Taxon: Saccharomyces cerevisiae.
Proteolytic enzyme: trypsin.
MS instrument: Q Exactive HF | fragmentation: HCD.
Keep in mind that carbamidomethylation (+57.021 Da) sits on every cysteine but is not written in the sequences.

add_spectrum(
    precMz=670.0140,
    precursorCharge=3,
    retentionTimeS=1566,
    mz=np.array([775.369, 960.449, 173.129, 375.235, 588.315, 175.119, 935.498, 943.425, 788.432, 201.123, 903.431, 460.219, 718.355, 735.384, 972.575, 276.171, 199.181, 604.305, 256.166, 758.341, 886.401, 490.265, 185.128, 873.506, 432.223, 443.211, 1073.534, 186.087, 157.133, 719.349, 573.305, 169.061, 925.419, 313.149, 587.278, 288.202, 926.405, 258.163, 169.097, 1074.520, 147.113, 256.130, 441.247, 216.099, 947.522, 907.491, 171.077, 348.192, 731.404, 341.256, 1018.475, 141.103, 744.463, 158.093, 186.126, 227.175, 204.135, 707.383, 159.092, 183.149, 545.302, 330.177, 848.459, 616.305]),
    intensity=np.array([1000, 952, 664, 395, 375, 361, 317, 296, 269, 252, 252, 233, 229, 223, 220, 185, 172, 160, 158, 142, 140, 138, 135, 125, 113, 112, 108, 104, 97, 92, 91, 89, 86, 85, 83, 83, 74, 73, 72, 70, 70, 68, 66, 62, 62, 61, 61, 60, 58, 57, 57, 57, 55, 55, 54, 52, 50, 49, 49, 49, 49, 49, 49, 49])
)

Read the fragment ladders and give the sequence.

The precursor ion at m/z 670.0140 carries charge 3+, so its neutral mass is 2007.020 Da.

y ladder from the C-terminus, baseline water + proton = 19.018:
y1 175.119: +156.101 = R
y2 288.202: +113.083 = L/I
y3 375.235: +87.033 = S
y4 490.265: +115.030 = D
y5 604.305: +114.040 = N
y6 718.355: +114.050 = N
y7 775.369: +57.014 = G
y8 903.431: +128.062 = Q
y9 960.449: +57.018 = G
y10 1073.534: +113.085 = L/I
From: last y ion; to: whole peptide (MH+); difference: 934.49 = a gap (residues unknown)

b series, read from the N-terminus, beginning at a proton (1.007):
b2 201.123: +200.116 = possibly L/I + S, or T + V (order not shown)
b3 348.192: +147.069 = F
b? 731.404: +383.212 = a gap (residues unknown)
b? 788.432: +57.028 = G
b? 935.498: +147.066 = F

These steps get as far as <200.116>F<383.212>GFLGQGNNDSLR, leaving the gaps open. Read L as L or I.

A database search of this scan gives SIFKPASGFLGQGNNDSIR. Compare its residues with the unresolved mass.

200.116: SI, 200.116 by calculation
383.212: KPAS, 383.217 by calculation
Peptide mass: 2007.017 Da (calculated).

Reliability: almost certain
Annotated peaks: 175.119 y1 | 288.202 y2 | 375.235 y3 | 490.265 y4 | 604.305 y5 | 718.355 y6 | 775.369 y7 | 903.431 y8 | 960.449 y9 | 1073.534 y10 | 201.123 b2 | 348.192 b3 | 731.404 b7 | 788.432 b8 | 935.498 b9 | 158.093 y1-NH3 | 587.278 y5-NH3 | 758.341 y7-NH3 | 886.401 y8-NH3 | 443.211 y8-H2O²⁺ | 943.425 y9-NH3 | 173.129 a2 | 141.103 internal PA-CO | 169.097 internal PA | 186.087 internal GQ | 216.099 internal ASG | 256.130 internal PAS | 276.171 internal FK | 313.149 internal PASG | 460.219 internal PASGF | 573.305 internal PASGFL